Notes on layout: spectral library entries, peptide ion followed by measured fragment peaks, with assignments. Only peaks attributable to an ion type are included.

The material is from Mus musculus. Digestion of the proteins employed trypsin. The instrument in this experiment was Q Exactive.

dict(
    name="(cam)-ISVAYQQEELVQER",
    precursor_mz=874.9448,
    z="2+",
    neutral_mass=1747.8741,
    x=[136.0758, 143.1178, 175.1190, 230.1496, 240.1340, 258.1443, 292.1289, 304.1617, 339.2023, 357.2130, 428.2503, 432.2203, 531.2889, 644.3719, 773.4166, 902.4549, 1013.4959, 1030.5176, 1140.5654, 1141.5576, 1158.5732, 1321.6368, 1392.6771, 1491.7451, 1578.7726, 1579.7706],
    intensity=[6, 86, 14, 13, 100, 46, 7, 6, 84, 18, 54, 43, 16, 19, 23, 33, 21, 36, 14, 30, 57, 79, 84, 39, 16, 26],
    assignment=["imm. Y", "a1", "y1", "a2", "b2-H2O", "b2", "YQ internal", "y2", "b3-H2O", "b3", "b4", "y3", "y4", "y5", "y6", "y7", "y8-NH3", "y8", "y9-H2O", "y9-NH3", "y9", "y10", "y11", "y12", "y13", "y13 isotope"]
)
Assignment confidence: 85%

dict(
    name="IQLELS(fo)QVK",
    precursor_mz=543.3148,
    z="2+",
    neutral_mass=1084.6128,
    x=[130.0864, 147.1128, 214.1547, 215.1388, 216.0979, 224.1391, 225.1232, 228.1344, 242.1497, 243.1341, 244.0927, 246.1811, 339.1658, 343.1611, 353.1811, 356.2302, 357.1772, 357.2123, 371.1920, 374.2396, 471.2559, 472.2417, 477.7660, 486.2205, 489.2664, 584.3397, 585.3289, 602.3498, 713.3817, 731.3928, 826.4656, 844.4775, 954.5266, 955.5109, 972.5389],
    intensity=[7, 13, 14, 8, 8, 3, 47, 4, 73, 20, 28, 15, 3, 12, 6, 20, 21, 26, 7, 35, 7, 3, 21, 3, 79, 6, 3, 53, 14, 39, 7, 100, 11, 23, 3],
    assignment=["y1-NH3", "y1", "a2", "LE-CO internal", "S(fo)Q-CO internal", "b2-H2O", "b2-NH3", "QV internal", "b2", "LE internal", "S(fo)Q internal", "y2", "LS(fo)Q-H2O internal", "S(fo)QV internal", "QLE-H2O internal", "y3-H2O", "LS(fo)Q internal", "y3-NH3", "QLE internal", "y3", "y4-H2O", "y4-NH3", "y8-H2O²⁺", "ELS(fo)Q internal", "y4", "y5-H2O", "y5-NH3", "y5", "y6-H2O", "y6", "y7-H2O", "y7", "y8-H2O", "y8-NH3", "y8"]
)
Assignment confidence: 90%

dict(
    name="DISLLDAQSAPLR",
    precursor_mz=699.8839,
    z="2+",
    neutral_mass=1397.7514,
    x=[175.1196, 201.1240, 229.1191, 298.1406, 314.2085, 316.1510, 368.2300, 385.2571, 411.2245, 429.2365, 456.2952, 543.3269, 671.3852, 742.4229, 857.4501, 970.5344, 1083.6167, 1170.6543],
    intensity=[5, 81, 29, 40, 4, 23, 10, 30, 28, 6, 13, 31, 25, 54, 100, 69, 16, 33],
    assignment=["y1", "a2", "b2", "b3-H2O", "ISL internal", "b3", "y3-NH3", "y3", "b4-H2O", "b4", "y4", "y5", "y6", "y7", "y8", "y9", "y10", "y11"]
)
Assignment confidence: 99%

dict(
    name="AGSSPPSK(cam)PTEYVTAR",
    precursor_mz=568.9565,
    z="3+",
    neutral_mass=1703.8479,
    x=[136.0758, 175.1195, 195.1135, 198.0878, 216.0987, 285.1202, 347.2046, 370.2092, 446.2722, 467.2624, 468.7456, 561.2991, 609.3376, 653.3438, 701.8713, 738.3808, 839.4272, 936.4799, 1208.6313, 1305.6931],
    intensity=[3, 6, 3, 15, 3, 12, 12, 14, 7, 13, 4, 4, 17, 60, 98, 4, 5, 100, 13, 20],
    assignment=["imm. Y", "y1", "PP internal", "b3-H2O", "b3", "b4-H2O", "y3", "PSK(cam) internal", "y4", "PPSK(cam) internal", "y8²⁺", "y9²⁺", "y5", "y11²⁺", "y12²⁺", "y6", "y7", "y8", "y10", "y11"]
)
Assignment confidence: 90%